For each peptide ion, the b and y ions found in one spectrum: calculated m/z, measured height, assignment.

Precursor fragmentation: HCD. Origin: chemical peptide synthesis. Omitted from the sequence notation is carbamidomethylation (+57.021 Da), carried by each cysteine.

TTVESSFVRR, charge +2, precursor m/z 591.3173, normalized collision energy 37
175.12:100 y1
203.10:55 b2
376.21:35 y6++
440.74:10 y7++
490.27:40 y8++
540.79:24 y9++
664.39:7 y5
751.42:22 y6
880.46:31 y7
979.53:14 y8
1007.52:12 b9

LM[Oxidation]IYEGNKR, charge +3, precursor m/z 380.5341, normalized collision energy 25
175.12:10 y1
209.13:1 y3++
237.64:23 y4++
261.13:30 b2
302.16:5 y5++
303.21:6 y2
374.21:7 b3
383.70:56 y6++
417.26:5 y3
440.24:100 y7++
474.28:38 y4
513.76:93 y8++
537.27:3 b4
603.32:66 y5
766.38:70 y6
879.47:4 y7

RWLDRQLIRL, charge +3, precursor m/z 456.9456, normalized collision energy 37
132.10:38 y1
288.20:40 y2
343.19:21 b2
364.20:27 b5++
399.77:27 y6++
401.29:54 y3
428.23:23 b6++
456.27:23 b3
457.28:100 y7++
484.77:38 b7++
513.82:8 y8++
514.37:31 y4
541.32:23 b8++
571.30:79 b4
606.86:27 y9++
642.43:25 y5
727.40:10 b5

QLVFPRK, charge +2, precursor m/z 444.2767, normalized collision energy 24
147.11:6 y1
242.15:29 b2
274.17:13 y4++
303.21:2 y2
323.71:16 y5++
341.22:13 b3
371.22:37 b6++
380.25:8 y6++
400.27:77 y3
488.29:1 b4
547.34:72 y4
646.40:100 y5
741.44:1 b6
759.49:6 y6

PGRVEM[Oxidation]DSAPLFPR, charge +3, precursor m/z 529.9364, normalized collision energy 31
175.12:3 y1
270.15:2 b5++
272.17:7 y2
311.18:2 b3
315.19:49 y5++
343.67:7 b6++
401.18:24 b7++
419.24:20 y3
444.70:26 b8++
480.22:5 b9++
528.74:1 b10++
532.32:20 y4
539.29:5 b5
629.38:100 y5
686.33:4 b6
700.41:12 y6
745.87:4 y13++
787.45:5 y7
801.36:6 b7
888.39:7 b8
902.47:2 y8
959.43:20 b9

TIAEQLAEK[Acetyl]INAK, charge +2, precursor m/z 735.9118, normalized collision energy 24
147.11:7 y1
215.14:40 b2
218.15:8 y2
286.18:20 b3
332.19:35 y3
415.22:16 b4
445.28:19 y4
528.81:9 y9++
543.28:14 b5
593.33:7 y10++
615.38:22 y5
628.85:22 y11++
656.36:19 b6
685.39:2 y12++
727.40:16 b7
744.43:42 y6
815.46:100 y7
856.44:6 b8
928.55:51 y8
1026.55:10 b9
1056.60:37 y9
1139.63:8 b10
1185.65:25 y10
1253.67:2 b11
1256.68:69 y11
1324.71:4 b12

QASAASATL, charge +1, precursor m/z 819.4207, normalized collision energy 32
200.10:100 b2
233.15:41 y2
287.14:63 b3
304.19:4 y3
358.17:76 b4
391.22:4 y4
429.21:63 b5
462.26:6 y5
516.24:31 b6
533.29:4 y6
587.28:22 b7
620.33:4 y7
688.33:18 b8

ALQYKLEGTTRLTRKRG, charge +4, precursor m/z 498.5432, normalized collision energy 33
185.13:16 b2
313.19:8 b3
382.57:19 y10+++
425.58:7 y11+++
463.28:23 y12+++
505.97:33 y13+++
560.33:100 y14+++
573.35:11 y10++
603.01:63 y15+++
637.87:19 y11++
640.71:12 y16+++
694.41:28 y12++
758.46:12 y13++
839.99:4 y14++

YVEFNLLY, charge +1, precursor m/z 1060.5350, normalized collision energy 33
182.08:2 y1
263.14:93 b2
295.17:14 y2
392.18:100 b3
539.25:21 b4
653.29:32 b5
766.38:62 b6
879.46:4 b7

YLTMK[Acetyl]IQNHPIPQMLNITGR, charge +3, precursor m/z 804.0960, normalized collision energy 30
175.12:3 y1
232.14:3 y2
277.15:36 b2
333.19:5 y3
378.20:19 b3
446.27:2 y4
515.28:23 y9++
560.32:9 y5
620.35:2 y11++
673.40:9 y6
679.35:2 b5
688.88:11 y12++
745.90:6 y13++
803.92:20 b13++
804.44:63 y7
809.93:14 y14++
866.47:43 y15++
932.50:2 y8
951.52:44 y16++
1017.04:39 y17++
1029.55:80 y9
1067.57:100 y18++
1124.11:6 y19++
1142.64:5 y10
1239.69:51 y11
1376.75:3 y12
1381.73:2 b11

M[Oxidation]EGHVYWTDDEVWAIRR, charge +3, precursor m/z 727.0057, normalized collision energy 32
175.12:36 y1
258.17:2 y4++
277.09:9 b2
334.11:10 b3
351.21:7 y5++
400.75:14 y6++
444.30:3 y3
465.27:36 y7++
471.17:20 b4
515.34:5 y4
522.78:32 y8++
570.23:11 b5
580.30:6 y9++
630.82:18 y10++
701.42:8 y5
723.86:26 y11++
733.30:6 b6
805.39:100 y12++
854.93:55 y13++
923.46:10 y14++
951.97:16 y15++
1016.49:4 y16++
1044.56:4 y8

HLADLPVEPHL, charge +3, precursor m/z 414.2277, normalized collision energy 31
132.10:13 y1
251.15:50 b2
269.16:57 y2
346.19:9 y6++
366.21:60 y3
437.21:100 b4
495.26:14 y4
550.30:51 b5
594.32:8 y5
691.38:21 y6

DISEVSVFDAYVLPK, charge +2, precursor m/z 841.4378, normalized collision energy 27
147.11:4 y1
229.12:30 b2
244.17:42 y2
316.15:26 b3
357.25:25 y3
445.19:29 b4
456.32:8 y4
544.26:16 b5
619.38:7 y5
631.29:6 b6
690.42:9 y6
730.36:2 b7
805.45:17 y7
877.43:4 b8
952.51:67 y8
992.46:2 b9
1051.58:25 y9
1063.49:2 b10
1138.61:100 y10
1226.56:2 b11
1237.68:33 y11
1325.63:2 b12
1366.73:9 y12
1453.76:17 y13